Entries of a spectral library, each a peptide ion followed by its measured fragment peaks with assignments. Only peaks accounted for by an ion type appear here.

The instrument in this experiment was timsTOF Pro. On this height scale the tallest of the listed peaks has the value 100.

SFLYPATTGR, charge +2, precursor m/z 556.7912
207.113 6 a2
235.108 14 b2
301.664 3 y6²⁺
330.179 2 b3-H2O
333.185 1 y3
348.191 18 b3
383.193 1 y7²⁺
417.207 1 y4-NH3
434.237 3 y4
483.259 2 a4
505.271 7 y5
511.262 2 b4
584.319 2 y6-H2O
585.294 2 y6-NH3
602.325 100 y6
765.386 28 y7
878.468 6 y8
P(correct): 0.99